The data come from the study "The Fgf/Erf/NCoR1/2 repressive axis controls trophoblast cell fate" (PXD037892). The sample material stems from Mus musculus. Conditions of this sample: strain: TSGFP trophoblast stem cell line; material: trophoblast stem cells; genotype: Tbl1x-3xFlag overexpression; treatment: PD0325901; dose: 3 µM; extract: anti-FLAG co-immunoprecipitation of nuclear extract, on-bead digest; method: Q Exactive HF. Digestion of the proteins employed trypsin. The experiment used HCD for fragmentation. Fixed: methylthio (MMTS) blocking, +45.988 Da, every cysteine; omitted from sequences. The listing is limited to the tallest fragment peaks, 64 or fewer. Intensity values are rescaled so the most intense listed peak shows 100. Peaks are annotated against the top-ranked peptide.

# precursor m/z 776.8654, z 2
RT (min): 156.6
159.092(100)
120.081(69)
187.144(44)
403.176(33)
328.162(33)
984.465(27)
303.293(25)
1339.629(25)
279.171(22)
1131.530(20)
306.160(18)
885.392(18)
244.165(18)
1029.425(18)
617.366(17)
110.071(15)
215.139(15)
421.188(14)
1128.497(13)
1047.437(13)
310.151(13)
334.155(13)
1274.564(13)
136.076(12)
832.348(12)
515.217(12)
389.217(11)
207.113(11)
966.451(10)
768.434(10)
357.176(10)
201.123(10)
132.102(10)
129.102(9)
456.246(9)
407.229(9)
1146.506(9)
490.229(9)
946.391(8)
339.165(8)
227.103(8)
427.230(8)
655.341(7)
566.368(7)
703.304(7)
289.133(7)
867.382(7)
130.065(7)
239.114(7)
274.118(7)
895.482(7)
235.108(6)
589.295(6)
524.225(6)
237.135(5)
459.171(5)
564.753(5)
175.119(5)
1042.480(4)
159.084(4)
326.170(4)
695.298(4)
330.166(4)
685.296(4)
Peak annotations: 132.102 y1 +L, 279.171 y2 +F, 407.229 y3 +Q, 703.304 b6, 832.348 b7 +E, 946.391 b8 +N, 1047.437 b9 +T, 524.225 b9 2+, 1146.506 b10 +V, 1274.564 b11 +Q, 389.217 y3-H2O, 685.296 b6-H2O, 1029.425 b9-H2O, 515.217 b9-H2O 2+, 1128.497 b10-H2O, 564.753 b10-H2O 2+, 330.166 int(SLE), 339.165 int(LEN-H2O), 357.176 int(LEN), 110.071 immonium H, 120.081 immonium F, 136.076 immonium Y
Possible peptides: {"DHSYSLENTVQFL": "99%"}
Mods: none; Monoisotopic mass: 1551.7205 Da; Mass error: -2.8 ppm; Share of listed intensity explained: 32%; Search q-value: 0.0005; From protein: NEDD4-binding protein 2-like 2 (N4bp2, F8VQG7); Location: 1456-1468; Termini: one end was not made by the enzyme; Order taken from the database: D1-L6